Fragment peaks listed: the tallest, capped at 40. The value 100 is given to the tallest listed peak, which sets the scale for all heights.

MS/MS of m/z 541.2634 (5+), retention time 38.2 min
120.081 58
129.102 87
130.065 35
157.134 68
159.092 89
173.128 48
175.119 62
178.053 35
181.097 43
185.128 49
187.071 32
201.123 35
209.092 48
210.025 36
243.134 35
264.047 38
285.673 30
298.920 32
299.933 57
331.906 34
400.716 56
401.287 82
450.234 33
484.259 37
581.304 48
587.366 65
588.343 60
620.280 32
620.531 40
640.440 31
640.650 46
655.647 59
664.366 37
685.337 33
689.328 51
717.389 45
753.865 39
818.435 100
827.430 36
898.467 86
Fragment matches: 175.119 y1 +R, 401.287 y3 +LI, 587.366 y4 +W, 484.259 y8^2+, 640.650 y16^3+, 285.673 y4-NH3^2+, 209.092 b2-NH3, 450.234 b4-H2O, 159.092 immonium W
Assignment: QPLEEGEDEEKVSHQAGDHWLIR
Assignment confidence: 0.60
Could also be: none found

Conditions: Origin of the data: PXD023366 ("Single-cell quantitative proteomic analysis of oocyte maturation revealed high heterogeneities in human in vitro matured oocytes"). The material is from Homo sapiens. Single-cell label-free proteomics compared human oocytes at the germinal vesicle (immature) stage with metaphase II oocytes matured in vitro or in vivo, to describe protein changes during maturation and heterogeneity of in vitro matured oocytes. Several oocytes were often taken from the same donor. Experimental condition: material: oocyte (single cell); time: metaphase II; treatment: in vivo maturation. The digestion used trypsin. Spectra were recorded on Q Exactive HF using HCD fragmentation.